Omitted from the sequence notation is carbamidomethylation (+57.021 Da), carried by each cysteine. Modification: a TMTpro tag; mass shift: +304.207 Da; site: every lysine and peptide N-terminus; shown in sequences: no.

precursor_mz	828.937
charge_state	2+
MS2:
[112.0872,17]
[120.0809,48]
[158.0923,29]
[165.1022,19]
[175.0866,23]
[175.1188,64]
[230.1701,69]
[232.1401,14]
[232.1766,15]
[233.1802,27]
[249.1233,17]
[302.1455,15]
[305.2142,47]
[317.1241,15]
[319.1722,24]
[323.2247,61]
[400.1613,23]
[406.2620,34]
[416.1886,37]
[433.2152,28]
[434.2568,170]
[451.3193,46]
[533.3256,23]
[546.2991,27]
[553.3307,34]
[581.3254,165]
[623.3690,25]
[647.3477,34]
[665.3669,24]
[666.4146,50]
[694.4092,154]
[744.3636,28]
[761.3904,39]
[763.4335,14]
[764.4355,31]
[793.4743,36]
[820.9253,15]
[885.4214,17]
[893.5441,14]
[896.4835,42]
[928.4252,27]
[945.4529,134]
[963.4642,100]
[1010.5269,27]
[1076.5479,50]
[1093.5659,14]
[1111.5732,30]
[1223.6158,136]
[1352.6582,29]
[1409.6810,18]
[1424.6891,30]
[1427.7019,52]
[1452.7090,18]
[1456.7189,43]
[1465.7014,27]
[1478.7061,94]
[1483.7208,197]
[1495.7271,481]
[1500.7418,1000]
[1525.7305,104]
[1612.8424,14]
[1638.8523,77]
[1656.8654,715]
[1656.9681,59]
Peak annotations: immonium R-NH3 = 112.0872 | immonium F = 120.0809 | y1-NH3+ = 158.0923 | y1+ = 175.1188 | y2+ = 232.1401 | y3-NH3+ = 302.1455 | intact tag = 305.2142 | y3+ = 319.1722 | a1+ = 406.2620 | y4-NH3+ = 416.1886 | y4+ = 433.2152 | b1+ = 434.2568 | y5+ = 546.2991 | a2+ = 553.3307 | b2+ = 581.3254 | y6+ = 647.3477 | a3+ = 666.4146 | b3+ = 694.4092 | y7-NH3+ = 744.3636 | y7+ = 761.3904 | b4+ = 896.4835 | y8-H2O+ = 945.4529 | y8+ = 963.4642 | b5+ = 1010.5269 | y9+ = 1076.5479 | b6-H2O+ = 1093.5659 | b6+ = 1111.5732 | y10+ = 1223.6158 | prec+ = 1656.8654
Sequence: EFIW[Oxidation]NTLNSGR 90%
Chemical formula: C68[13C]7H114N18[15N]2O22; Theoretical neutral mass: 1655.8592 Da; Explained intensity: 45%; Backbone bonds with an ion: 10 of 10; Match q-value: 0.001; From protein: Citrate synthase (CS, A0A9F2Q3X3); Protein's organism: Python bivittatus; Observed mass: 1655.859 Da

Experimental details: Sample from Python bivittatus. Enzyme used for proteolysis: trypsin. Instrument for these spectra: Q Exactive HF-X. The peak lists were processed by MaxQuant, which moves fragments of known charge to their 1+ m/z.